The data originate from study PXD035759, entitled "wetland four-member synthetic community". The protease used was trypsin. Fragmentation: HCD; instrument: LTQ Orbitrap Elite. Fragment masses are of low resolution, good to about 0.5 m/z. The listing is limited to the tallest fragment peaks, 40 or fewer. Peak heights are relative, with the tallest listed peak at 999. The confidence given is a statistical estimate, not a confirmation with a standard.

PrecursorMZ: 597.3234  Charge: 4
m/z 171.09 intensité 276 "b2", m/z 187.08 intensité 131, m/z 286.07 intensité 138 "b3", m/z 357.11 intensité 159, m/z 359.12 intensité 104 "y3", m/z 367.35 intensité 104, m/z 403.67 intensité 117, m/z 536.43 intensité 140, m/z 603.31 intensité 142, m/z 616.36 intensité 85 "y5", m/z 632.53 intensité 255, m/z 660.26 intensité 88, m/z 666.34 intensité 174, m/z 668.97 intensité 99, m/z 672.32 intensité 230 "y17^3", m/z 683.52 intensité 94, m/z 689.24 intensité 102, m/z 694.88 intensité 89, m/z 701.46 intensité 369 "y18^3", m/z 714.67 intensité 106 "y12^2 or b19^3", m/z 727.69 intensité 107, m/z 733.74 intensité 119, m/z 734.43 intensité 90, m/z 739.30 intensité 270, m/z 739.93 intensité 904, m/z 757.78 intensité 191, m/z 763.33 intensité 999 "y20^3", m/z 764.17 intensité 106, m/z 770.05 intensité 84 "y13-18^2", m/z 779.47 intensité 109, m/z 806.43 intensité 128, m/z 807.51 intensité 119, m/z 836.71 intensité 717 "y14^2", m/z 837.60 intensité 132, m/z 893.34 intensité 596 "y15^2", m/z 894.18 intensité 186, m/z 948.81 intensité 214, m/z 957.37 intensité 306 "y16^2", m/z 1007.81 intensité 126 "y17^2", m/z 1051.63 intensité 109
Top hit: VADSTQIDEEKVKDVLEQLVK (confidence 99%)
Calculated monoisotopic mass: 2385.2639 Da
Matched intensity: 48%
Bonds covered: 9 of 20
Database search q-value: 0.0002
Species: Ruminiclostridium cellulolyticum
Precursor neutral mass: 2385.264 Da